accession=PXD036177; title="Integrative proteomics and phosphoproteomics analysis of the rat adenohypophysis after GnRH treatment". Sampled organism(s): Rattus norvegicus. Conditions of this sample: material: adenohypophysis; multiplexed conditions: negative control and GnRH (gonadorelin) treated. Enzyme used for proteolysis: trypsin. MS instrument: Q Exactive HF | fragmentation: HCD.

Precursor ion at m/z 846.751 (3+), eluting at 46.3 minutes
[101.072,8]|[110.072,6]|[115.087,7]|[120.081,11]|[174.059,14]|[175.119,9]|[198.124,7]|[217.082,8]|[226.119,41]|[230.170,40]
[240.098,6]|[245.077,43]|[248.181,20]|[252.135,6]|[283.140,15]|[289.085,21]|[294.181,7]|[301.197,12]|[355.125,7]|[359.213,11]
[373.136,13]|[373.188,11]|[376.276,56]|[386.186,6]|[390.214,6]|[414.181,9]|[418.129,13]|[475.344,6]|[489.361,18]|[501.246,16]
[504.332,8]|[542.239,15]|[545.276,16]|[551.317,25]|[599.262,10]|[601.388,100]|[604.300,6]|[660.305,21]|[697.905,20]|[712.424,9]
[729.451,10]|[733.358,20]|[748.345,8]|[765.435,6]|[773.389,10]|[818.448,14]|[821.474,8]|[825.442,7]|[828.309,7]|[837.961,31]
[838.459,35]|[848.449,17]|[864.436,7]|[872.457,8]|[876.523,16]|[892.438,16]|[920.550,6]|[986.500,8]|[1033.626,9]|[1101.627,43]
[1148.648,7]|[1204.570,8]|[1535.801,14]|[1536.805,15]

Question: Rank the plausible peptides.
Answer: {"[Acetyl]-MDEQPQGMQGPPVPQFQPQK[TMT6plex]": 0.99}

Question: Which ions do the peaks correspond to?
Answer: 101.072 [Q immonium] | 120.081 [F immonium] | 174.059 [b1] | 230.170 [tag ion] | 252.135 [int(GPP)] | 283.140 [int(PQG)] | 289.085 [b2] | 294.181 [int(PPV)] | 301.197 [y3²⁺] | 355.125 [int(DEQ-H2O)] | 373.136 [int(DEQ)] | 373.188 [int(PQF)] | 376.276 [y1] | 414.181 [int(PQGM)] | 418.129 [b3] | 501.246 [int(PQFQ)] | 504.332 [y2] | 542.239 [int(PQGMQ)] | 551.317 [y7²⁺] | 599.262 [int(PQGMQG)] | 601.388 [y3] | 697.905 [y10²⁺] | 712.424 [y4-NH3] | 729.451 [y4] | 876.523 [y5] | 1101.627 [y7]

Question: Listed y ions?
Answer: y1, y2, y3, y4, y5, y7 and y10.

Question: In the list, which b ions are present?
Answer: b1, b2 and b3.

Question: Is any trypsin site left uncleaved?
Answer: No missed sites.

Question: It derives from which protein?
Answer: Serine/threonine-protein kinase Nek7 (Nek7, D3ZBE5), residues 1 to 20.